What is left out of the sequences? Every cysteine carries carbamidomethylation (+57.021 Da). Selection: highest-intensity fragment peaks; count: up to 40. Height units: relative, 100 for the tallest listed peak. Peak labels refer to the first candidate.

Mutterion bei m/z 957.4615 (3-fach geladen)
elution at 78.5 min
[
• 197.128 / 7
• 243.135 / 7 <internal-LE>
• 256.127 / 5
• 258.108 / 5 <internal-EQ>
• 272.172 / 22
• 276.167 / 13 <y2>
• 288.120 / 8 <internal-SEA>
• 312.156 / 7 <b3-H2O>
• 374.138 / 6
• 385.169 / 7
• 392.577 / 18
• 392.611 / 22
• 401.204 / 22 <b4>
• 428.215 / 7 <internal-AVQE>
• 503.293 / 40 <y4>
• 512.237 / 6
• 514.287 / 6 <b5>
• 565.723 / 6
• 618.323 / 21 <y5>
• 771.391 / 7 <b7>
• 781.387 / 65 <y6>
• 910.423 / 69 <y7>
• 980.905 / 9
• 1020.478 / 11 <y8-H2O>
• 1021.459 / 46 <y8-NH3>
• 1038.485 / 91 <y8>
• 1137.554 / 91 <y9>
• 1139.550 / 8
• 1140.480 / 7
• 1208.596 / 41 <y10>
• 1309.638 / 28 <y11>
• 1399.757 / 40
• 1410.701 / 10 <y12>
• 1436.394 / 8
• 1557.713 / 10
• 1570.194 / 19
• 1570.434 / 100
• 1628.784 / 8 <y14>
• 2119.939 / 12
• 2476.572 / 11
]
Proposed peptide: LSEALEQENVEAFTTAVQEYDNITR (very high, 99%)
Elemental formula: C123H192N32O47 | Calculated monoisotopic mass: 2869.3618 Da | Precursor mass error: +0.3 ppm | Cleavages seen: 14 of 24 | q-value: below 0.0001 | Source protein: Putative soluble NSF attachment protein (SNAP) (A0A3Q0KGK8) | Observed mass: 2869.363 Da

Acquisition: Species: Schistosoma mansoni. Digestion of the proteins employed trypsin.